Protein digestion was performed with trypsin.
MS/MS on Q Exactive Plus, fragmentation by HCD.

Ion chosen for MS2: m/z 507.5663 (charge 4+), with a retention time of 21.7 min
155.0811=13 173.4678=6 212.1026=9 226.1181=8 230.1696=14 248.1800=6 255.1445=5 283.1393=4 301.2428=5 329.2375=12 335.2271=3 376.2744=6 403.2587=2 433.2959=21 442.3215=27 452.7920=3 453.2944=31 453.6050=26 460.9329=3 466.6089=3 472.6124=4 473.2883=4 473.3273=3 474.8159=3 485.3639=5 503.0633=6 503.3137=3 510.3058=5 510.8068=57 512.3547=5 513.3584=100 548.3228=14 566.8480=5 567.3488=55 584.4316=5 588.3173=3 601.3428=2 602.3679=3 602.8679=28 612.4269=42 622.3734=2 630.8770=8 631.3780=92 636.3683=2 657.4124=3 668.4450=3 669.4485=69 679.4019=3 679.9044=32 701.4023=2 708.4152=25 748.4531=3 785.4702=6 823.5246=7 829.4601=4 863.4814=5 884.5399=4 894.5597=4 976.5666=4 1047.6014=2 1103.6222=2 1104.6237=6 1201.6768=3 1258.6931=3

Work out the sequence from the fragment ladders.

The 4+ precursor ion, m/z 507.5663, has neutral mass 2026.236 Da.

Stepping through the y ions from the C-terminus, beginning from water plus a proton (19.018):
y1 376.2744: +357.2566 = K(+229.16)
y2 433.2959: +57.0215 = G
y3 548.3228: +115.0269 = D
From the final y ion to the whole peptide (MH+): 1478.92 = residues left unassigned

The b ions, taken from the N-terminus, build up from a proton (1.007):
b1 329.2375: +328.2302 = V with the terminal +229.16
b2 442.3215: +113.0840 = L/I
b3 513.3584: +71.0369 = A
b4 612.4269: +99.0685 = V
b5 669.4485: +57.0216 = G
b7 823.5246: +154.0761 = maybe G + P; order not shown
b8 894.5597: +71.0351 = A

The complement of y 548.3228 lies 585.37 from b 894.5597: residues left unassigned

So far the sequence reads (+229.16)-VLAVG<gap 154.0761>A<gap 585.37>DGK(+229.16), with masses in place of the unread parts. I and L are not distinguished.

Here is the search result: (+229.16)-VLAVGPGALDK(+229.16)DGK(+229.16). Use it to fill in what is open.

154.0761: PG, 154.074 by calculation
585.37: LDK(+229.16), 585.369 by calculation
Its calculated mass is 2026.240 Da, and the precursor gives 2026.236.

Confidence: 99%
Ions assigned: [(376.2744, "y1 +K(+229.16)"), (433.2959, "y2 +G"), (548.3228, "y3 +D"), (453.2944, "y4^2 +K(+229.16)"), (510.8068, "y5^2 +D"), (567.3488, "y6^2 +L"), (602.8679, "y7^2 +A"), (631.3780, "y8^2 +G"), (679.9044, "y9^2 +P"), (453.6050, "y9^3"), (708.4152, "y10^2 +G"), (472.6124, "y10^3"), (329.2375, "b1 +(+229.16)-V"), (442.3215, "b2 +L"), (513.3584, "b3 +A"), (612.4269, "b4 +V"), (669.4485, "b5 +G"), (823.5246, "b7 +PG"), (894.5597, "b8 +A"), (622.3734, "y8-H2O^2"), (301.2428, "a1"), (485.3639, "a3"), (584.4316, "a4"), (503.0633, "p-H2O^4"), (503.3137, "p-NH3^4"), (155.0811, "internal GP"), (212.1026, "internal GPG"), (226.1181, "internal PGA"), (283.1393, "internal GPGA"), (473.2883, "internal DK(+229.16)"), (588.3173, "internal DK(+229.16)D"), (657.4124, "internal ALDK(+229.16)"), (701.4023, "internal LDK(+229.16)D"), (230.1696, "cleaved tag")]